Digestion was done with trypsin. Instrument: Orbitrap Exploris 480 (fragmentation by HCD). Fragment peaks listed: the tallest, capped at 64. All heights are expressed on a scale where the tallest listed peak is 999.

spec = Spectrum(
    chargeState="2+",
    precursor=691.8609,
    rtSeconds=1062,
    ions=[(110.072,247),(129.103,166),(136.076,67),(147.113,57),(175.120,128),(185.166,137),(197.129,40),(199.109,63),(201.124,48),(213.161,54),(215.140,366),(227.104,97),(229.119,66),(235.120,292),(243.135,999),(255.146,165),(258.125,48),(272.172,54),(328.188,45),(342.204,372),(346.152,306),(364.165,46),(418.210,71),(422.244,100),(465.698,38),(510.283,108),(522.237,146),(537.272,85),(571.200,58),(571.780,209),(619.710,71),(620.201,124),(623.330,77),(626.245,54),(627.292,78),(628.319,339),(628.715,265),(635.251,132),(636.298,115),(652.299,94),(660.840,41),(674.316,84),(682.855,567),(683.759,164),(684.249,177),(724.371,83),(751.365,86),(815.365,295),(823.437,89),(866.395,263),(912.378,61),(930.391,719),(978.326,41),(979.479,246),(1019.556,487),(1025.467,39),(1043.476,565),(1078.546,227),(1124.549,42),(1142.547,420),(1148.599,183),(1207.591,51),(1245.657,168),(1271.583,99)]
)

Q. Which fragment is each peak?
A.
175.12  y_1 +R
724.37  y_6
823.44  y_7 +V
1019.56  y_9 +PV
510.28  y_9^2+
1148.60  y_10 +E
1245.66  y_11 +P
623.33  y_11^2+
235.12  b_2 +HP
364.17  b_3 +E
346.15  b_3-18
682.86  precursor-18^2+
110.07  immonium H
136.08  immonium Y

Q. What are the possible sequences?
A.
  HPEPVVTYVADR	0.99
Apparently also in the isolation window: IEVIDYDDM(+15.99)KK (2+), giving y_1 147.11, b_2 243.14, b_3 342.20, y_3 422.24, y_4 537.27, y_5 652.30, y_6 815.37, y_7 930.39, y_8 1043.48, y_9 1142.55, y_10 1271.58